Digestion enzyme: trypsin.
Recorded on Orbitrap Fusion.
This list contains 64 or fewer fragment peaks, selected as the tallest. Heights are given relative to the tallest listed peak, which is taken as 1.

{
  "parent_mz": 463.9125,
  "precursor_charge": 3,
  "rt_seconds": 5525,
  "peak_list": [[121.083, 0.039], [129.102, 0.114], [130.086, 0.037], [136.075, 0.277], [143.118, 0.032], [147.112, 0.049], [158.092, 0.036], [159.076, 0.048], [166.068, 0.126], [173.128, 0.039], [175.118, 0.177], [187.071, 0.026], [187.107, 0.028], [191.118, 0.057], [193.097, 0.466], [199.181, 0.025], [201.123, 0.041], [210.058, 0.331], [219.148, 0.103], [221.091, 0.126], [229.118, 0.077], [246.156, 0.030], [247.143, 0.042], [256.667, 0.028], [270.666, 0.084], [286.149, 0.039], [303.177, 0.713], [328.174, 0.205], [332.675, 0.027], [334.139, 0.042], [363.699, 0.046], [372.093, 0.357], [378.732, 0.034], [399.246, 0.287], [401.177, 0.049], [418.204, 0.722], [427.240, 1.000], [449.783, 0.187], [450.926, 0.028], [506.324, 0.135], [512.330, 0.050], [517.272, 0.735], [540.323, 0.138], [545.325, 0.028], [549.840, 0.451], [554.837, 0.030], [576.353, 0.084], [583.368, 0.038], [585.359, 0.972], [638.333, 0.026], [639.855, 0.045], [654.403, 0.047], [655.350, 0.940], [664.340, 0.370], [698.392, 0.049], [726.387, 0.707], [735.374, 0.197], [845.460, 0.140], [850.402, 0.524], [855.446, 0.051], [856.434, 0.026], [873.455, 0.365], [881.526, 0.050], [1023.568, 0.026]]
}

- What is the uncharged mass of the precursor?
  Subtract 1.00728 from the m/z and multiply the result by 3: 1388.716 Da.

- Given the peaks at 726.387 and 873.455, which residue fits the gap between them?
  Taking the difference yields 147.068, in agreement with phenylalanine (F), residue mass 147.068.

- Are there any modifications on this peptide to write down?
  No modifications to list.

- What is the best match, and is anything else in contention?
  1. RGNVIDAFVDGAR (prob. 99%)

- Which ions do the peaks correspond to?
  y1-NH3 158.092 | DA-CO internal 159.076 | y1 175.118 | DA internal 187.071 | ID-CO internal 201.123 | FV-CO internal 219.148 | ID internal 229.118 | y2 246.156 | FV internal 247.143 | b5^2 270.666 | y3-NH3 286.149 | y3 303.177 | b3 328.174 | y6^2 332.675 | DAF internal 334.139 | b7^2 363.699 | a4 399.246 | y4-NH3 401.177 | y4 418.204 | b4 427.240 | a5 512.330 | y5 517.272 | b5 540.323 | b6 655.350 | y6 664.340 | a7 698.392 | b7 726.387 | y7 735.374 | a8 845.460 | y8 850.402 | b8-H2O 855.446 | b8-NH3 856.434 | b8 873.455

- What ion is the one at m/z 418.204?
  It is y4 at m/z 418.204: the last 4 residues (DGAR), charge 1+.

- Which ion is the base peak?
  Assignment for m/z 427.240: b4, i.e. the first 4 residues (RGNV), charge 1+.

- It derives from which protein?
  Transporter gate domain protein (CLOSTASPAR_00578, C0CUC9, [Clostridium] asparagiforme), residues 9 to 21.